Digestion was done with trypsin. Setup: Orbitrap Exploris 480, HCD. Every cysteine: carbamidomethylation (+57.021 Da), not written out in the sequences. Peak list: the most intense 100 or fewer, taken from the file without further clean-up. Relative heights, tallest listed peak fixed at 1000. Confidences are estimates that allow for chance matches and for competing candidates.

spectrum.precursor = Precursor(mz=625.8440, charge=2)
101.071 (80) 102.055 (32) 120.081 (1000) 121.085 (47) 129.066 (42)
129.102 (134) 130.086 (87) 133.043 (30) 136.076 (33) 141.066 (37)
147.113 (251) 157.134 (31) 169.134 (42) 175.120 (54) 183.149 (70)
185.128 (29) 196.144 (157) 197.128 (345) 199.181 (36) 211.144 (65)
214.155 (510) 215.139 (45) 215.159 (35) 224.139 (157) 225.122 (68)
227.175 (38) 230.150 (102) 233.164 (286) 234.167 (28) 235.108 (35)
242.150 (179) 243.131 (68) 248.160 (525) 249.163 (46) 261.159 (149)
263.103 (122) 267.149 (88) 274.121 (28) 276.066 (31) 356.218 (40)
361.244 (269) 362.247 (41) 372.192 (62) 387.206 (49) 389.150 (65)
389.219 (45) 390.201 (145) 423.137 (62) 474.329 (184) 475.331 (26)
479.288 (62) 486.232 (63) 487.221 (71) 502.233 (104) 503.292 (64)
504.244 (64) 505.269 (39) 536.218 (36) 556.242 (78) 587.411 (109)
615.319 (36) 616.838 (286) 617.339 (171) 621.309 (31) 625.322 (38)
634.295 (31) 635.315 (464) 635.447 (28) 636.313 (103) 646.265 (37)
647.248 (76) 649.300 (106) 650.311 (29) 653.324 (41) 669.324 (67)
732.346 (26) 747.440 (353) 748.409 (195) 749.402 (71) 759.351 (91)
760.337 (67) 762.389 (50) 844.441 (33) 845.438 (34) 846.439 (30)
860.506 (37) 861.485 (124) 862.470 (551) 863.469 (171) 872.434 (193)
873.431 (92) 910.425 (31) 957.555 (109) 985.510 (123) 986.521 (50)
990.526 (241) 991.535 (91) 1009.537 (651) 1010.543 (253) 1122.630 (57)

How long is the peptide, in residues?
10 residues long.

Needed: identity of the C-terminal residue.
It is lysine (K).

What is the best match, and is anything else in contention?
QLFDCLLITK - 0.99

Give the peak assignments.
147.113: y1, 248.160: y2, 361.244: y3, 474.329: y4, 587.411: y5, 747.440: y6, 862.470: y7, 1009.537: y8, 505.269: y8(2+), 1122.630: y9, 242.150: b2, 389.219: b3, 504.244: b4, 129.102: y1-H2O, 130.086: y1-NH3, 230.150: y2-H2O, 845.438: y7-NH3, 224.139: b2-H2O, 225.122: b2-NH3, 372.192: b3-NH3, 486.232: b4-H2O, 487.221: b4-NH3, 646.265: b5-H2O, 647.248: b5-NH3, 759.351: b6-H2O, 760.337: b6-NH3, 872.434: b7-H2O, 985.510: b8-H2O, 101.071: a1, 214.155: a2, 616.838: precursor-H2O(2+), 197.128: int IT-H2O, 199.181: int LL-CO, 215.139: int IT, 227.175: int LL, 235.108: int FD-CO, 263.103: int FD, 274.121: int CL, 276.066: int DC, 387.206: int CLL, 389.150: int DCL, 502.233: int DCLL, 536.218: int LFDC, 120.081: Imm-F, 133.043: Imm-C(cam), 121.085: Imm-F+i, 215.159: a2+i, 249.163: y2+i, 362.247: y3+i, 475.331: y4+i, 617.339: precursor-H2O(2+)+i, 846.439: y7-NH3+i, 863.469: y7+i, 873.431: b7-H2O+i, 986.521: b8-H2O+i, 1010.543: y8+i
Further peaks fit a co-eluting peptide: FLELLPYAER, 2+, precursor 625.84. Ions: 175.120: y1, 261.159: b2, 390.201: b3, 635.315: y5, 861.485: y7, 990.526: y8